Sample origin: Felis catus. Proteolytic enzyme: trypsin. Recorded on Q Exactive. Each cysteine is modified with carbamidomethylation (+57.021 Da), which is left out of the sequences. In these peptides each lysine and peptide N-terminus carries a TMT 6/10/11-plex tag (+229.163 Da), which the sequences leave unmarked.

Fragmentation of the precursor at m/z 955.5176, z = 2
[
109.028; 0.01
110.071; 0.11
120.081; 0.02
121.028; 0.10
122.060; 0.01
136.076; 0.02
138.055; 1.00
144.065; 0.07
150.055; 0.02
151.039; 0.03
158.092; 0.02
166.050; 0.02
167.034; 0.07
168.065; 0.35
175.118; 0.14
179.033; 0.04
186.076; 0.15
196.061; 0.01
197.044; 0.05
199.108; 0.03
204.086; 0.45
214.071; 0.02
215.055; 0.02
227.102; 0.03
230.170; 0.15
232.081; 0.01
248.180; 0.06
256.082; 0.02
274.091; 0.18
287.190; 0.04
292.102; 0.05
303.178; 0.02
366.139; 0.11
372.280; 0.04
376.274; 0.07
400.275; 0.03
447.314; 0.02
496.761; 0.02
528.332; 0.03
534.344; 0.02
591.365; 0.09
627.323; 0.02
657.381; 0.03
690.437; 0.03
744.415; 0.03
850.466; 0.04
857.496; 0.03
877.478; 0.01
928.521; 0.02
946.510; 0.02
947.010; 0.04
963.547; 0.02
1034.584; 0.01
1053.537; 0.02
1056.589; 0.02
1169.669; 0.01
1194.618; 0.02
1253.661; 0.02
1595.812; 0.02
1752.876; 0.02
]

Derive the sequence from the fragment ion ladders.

With a charge of 2+, the precursor at m/z 955.5176 amounts to 1909.021 Da as a neutral molecule.

From the C-terminus, the y series, with water plus one proton (19.018) as its origin:
y1 175.118: +156.100 = R
y? 627.323: +452.205 = an unassigned stretch
y? 1053.537: +426.214 = an unassigned stretch
y? 1253.661: +200.124 = a gap, perhaps L/I + S, or T + V
From the final y ion to the whole peptide (MH+): 656.37 = an unassigned stretch

b series | from N-terminus | start H+ (1.007):
b1 287.190: +286.183 = G with the terminal +229.16
b2 400.275: +113.085 = L/I
b3 528.332: +128.057 = Q
b4 657.381: +129.049 = E
b5 744.415: +87.034 = S
b6 857.496: +113.081 = L/I
b7 928.521: +71.025 = A
b8 1056.589: +128.068 = Q
b9 1169.669: +113.080 = L/I

b 1169.669 plus y 627.323 differs from the neutral mass plus two protons by 114.04 = N

Together the steps give GLQESLAQLN<gap 452.205>R, with each open stretch written as its mass. L = Leu or Ile.

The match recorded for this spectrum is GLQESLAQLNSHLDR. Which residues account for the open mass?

- SHLD: calculated 452.202, observed 452.205
Whole peptide: calculated 1909.022 Da, measured 1909.021.

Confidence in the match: 99%
Fragment assignments: cleaved tag at 230.170; y1 at 175.118; imm H at 110.071; prec-NH3 2+ at 947.010; b1 at 287.190; a2 at 372.280; b2 at 400.275; b3 at 528.332; b6 at 857.496; b5 at 744.415; b4 at 657.381; y11 at 1253.661; y9 at 1053.537; b8 at 1056.589; b7 at 928.521; prec-H2O 2+ at 946.510; y5 at 627.323; y1-NH3 at 158.092; b9 at 1169.669